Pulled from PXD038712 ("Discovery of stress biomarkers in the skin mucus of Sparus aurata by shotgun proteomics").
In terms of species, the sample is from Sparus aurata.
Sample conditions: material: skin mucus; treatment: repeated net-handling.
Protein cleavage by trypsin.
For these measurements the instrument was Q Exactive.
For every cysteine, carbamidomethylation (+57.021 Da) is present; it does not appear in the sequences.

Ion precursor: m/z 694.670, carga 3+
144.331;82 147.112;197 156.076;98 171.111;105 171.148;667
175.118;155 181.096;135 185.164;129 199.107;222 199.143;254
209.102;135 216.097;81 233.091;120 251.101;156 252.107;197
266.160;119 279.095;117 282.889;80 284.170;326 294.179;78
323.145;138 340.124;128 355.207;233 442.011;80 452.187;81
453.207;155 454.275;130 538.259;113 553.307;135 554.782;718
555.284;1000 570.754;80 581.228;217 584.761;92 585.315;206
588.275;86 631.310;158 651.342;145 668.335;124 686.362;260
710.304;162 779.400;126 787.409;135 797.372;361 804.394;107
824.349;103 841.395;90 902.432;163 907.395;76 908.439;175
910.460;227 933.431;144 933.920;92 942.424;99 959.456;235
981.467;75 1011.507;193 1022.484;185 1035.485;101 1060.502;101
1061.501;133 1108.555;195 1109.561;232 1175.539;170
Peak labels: 147.112 is y1+ | 284.170 is y2+ | 355.207 is y3+ | 454.275 is y4+ | 585.315 is y5+ | 686.362 is y6+ | 787.409 is y7+ | 902.432 is y8+ | 959.456 is y9+ | 1060.502 is y10+ | 841.395 is y15++ | 942.424 is y17++ | 199.143 is b2+ | 538.259 is b5+ | 651.342 is b6+ | 779.400 is b7+ | 908.439 is b8+ | 1022.484 is b9+ | 266.160 is y2-H2O+ | 933.920 is y17-NH3++ | 171.148 is a2+ | 340.124 is int. SDH | 453.207 is int. SDHL | 1061.501 is y10+ iso1
Best candidate: VVSDHLQENTGDTTMVAHK 0.99
PTMs: none
Monoisotopic mass: 2080.9848 Da
Explained intensity: 39%
Backbone bonds with an ion: 16 of 18
Protein's organism: Sparus aurata
Observed mass: 2080.988 Da
Order taken from the database: S3-D4
Looks chimeric with: YDPTIEDSYRK, charge 2, m/z 693.83; its peaks: 279.095 is b2+ | 553.307 is y4+ | 668.335 is y5+ | 797.372 is y6+ | 910.460 is y7+ | 1011.507 is y8+ | 1108.555 is y9+